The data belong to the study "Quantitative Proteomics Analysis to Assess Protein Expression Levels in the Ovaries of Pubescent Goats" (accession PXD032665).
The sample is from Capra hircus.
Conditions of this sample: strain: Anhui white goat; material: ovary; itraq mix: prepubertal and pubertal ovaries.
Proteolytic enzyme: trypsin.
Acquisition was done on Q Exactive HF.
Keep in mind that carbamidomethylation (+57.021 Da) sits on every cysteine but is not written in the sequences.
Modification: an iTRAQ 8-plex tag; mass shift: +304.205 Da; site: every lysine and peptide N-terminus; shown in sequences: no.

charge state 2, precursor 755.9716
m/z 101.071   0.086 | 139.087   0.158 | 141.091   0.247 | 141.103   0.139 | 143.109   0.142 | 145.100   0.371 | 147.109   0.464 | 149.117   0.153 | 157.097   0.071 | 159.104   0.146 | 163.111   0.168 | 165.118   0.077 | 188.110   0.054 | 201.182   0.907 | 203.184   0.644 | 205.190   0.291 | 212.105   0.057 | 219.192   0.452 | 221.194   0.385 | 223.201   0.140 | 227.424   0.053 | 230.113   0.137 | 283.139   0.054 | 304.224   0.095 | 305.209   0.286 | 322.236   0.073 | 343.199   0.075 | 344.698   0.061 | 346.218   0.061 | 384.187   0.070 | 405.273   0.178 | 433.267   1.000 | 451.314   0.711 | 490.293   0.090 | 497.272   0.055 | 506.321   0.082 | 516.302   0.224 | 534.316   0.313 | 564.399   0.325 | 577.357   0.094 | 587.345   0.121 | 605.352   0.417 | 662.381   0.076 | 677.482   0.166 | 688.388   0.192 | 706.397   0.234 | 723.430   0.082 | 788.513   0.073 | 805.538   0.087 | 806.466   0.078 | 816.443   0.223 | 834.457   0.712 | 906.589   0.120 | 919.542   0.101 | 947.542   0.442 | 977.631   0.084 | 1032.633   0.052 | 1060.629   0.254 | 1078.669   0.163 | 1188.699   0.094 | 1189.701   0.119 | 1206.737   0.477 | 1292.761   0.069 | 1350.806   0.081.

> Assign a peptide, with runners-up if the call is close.
QTATQLLK (confidence 0.99)

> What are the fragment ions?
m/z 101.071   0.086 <imm Q> | 139.087   0.158 <none> | 141.091   0.247 <none> | 141.103   0.139 <none> | 143.109   0.142 <none> | 145.100   0.371 <none> | 147.109   0.464 <none> | 149.117   0.153 <none> | 157.097   0.071 <none> | 159.104   0.146 <none> | 163.111   0.168 <none> | 165.118   0.077 <none> | 188.110   0.054 <none> | 201.182   0.907 <none> | 203.184   0.644 <none> | 205.190   0.291 <none> | 212.105   0.057 <none> | 219.192   0.452 <none> | 221.194   0.385 <none> | 223.201   0.140 <none> | 227.424   0.053 <none> | 230.113   0.137 <internal-TQ> | 283.139   0.054 <none> | 304.224   0.095 <none> | 305.209   0.286 <cleaved tag> | 322.236   0.073 <none> | 343.199   0.075 <none> | 344.698   0.061 <none> | 346.218   0.061 <none> | 384.187   0.070 <none> | 405.273   0.178 <a1> | 433.267   1.000 <b1> | 451.314   0.711 <y1> | 490.293   0.090 <none> | 497.272   0.055 <none> | 506.321   0.082 <a2> | 516.302   0.224 <b2-H2O> | 534.316   0.313 <b2> | 564.399   0.325 <y2> | 577.357   0.094 <a3> | 587.345   0.121 <b3-H2O> | 605.352   0.417 <b3> | 662.381   0.076 <none> | 677.482   0.166 <y3> | 688.388   0.192 <b4-H2O> | 706.397   0.234 <b4> | 723.430   0.082 <none> | 788.513   0.073 <y4-NH3> | 805.538   0.087 <y4> | 806.466   0.078 <a5> | 816.443   0.223 <b5-H2O> | 834.457   0.712 <b5> | 906.589   0.120 <y5> | 919.542   0.101 <a6> | 947.542   0.442 <b6> | 977.631   0.084 <y6> | 1032.633   0.052 <a7> | 1060.629   0.254 <b7> | 1078.669   0.163 <y7> | 1188.699   0.094 <none> | 1189.701   0.119 <none> | 1206.737   0.477 <none> | 1292.761   0.069 <none> | 1350.806   0.081 <none>.

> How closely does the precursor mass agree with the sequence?
The m/z should be 755.9743 in theory, so the error is -3.5 ppm.

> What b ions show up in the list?
b1, b2, b3, b4, b5, b6 and b7.

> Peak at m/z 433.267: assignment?
The ion observed at m/z 433.267 is b1. It represents the first residue (Q), charge 1+.